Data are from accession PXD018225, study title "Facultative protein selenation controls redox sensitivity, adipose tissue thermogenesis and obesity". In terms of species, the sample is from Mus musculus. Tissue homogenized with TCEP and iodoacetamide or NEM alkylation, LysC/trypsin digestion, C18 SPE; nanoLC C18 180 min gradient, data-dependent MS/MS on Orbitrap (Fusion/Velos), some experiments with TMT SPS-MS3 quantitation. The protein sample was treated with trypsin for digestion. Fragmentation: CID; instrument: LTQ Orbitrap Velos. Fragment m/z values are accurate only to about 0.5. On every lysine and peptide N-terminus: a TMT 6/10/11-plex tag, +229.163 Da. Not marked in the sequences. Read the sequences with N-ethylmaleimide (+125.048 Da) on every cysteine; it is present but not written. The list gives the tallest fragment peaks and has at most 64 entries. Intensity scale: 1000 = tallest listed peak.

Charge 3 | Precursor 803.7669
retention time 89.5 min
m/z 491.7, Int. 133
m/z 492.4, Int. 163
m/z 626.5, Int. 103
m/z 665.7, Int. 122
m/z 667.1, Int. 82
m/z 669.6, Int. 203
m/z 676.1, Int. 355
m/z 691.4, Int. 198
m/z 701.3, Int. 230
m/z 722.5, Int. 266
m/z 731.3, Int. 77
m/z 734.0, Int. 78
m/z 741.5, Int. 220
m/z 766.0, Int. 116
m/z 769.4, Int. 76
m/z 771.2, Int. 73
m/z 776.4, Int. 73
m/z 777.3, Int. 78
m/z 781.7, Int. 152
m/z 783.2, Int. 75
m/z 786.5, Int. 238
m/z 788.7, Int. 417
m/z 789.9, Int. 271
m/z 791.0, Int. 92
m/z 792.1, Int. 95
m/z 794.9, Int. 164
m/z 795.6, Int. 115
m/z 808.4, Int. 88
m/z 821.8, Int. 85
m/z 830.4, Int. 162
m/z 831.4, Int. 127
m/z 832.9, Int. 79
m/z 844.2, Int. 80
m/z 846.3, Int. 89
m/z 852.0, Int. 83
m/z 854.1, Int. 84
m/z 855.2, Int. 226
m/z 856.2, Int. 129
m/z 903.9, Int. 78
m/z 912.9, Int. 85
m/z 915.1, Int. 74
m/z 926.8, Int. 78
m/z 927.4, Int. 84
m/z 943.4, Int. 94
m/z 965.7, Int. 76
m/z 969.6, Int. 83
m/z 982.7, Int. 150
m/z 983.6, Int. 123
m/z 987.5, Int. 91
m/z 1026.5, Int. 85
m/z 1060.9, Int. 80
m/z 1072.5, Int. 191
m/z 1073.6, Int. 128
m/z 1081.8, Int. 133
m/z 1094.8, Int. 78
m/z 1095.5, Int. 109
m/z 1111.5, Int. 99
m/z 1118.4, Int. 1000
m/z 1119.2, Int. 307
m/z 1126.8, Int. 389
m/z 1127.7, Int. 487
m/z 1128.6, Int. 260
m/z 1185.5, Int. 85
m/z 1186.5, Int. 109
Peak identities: 982.7 -> y6 | 1111.5 -> y7 +E | 669.6 -> y9++ +II | 855.2 -> y12++ +ELE | 912.9 -> y13++ +D | 969.6 -> y14++ +N | 1026.5 -> y15++ +L | 701.3 -> b4 | 830.4 -> b5 +E | 943.4 -> b6 +L | 1072.5 -> b7 +E | 1185.5 -> b8 +I | 808.4 -> b12++ | 1060.9 -> b14++ +KF | 1118.4 -> b15++ +D | 776.4 -> y4-H2O | 1073.6 -> b7 iso1
Hits: {"T(+27.99)LNDELEIIEGMKFDR": "very likely, 85%", "another sequence or form": "long shot, 15%"}
Mods: formylation on T1 | Formula: C100[13C]8H175N23[15N]2O34S | Calculated mass: 2408.2663 Da | Precursor mass error: +5.2 ppm | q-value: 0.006 | Protein: 60 kDa heat shock protein, mitochondrial (Hspd1, P63038) | Protein positions: 206-221 | Neutral mass: 2408.279 Da | Residues the ladder does not order: G11-M12, K13-F14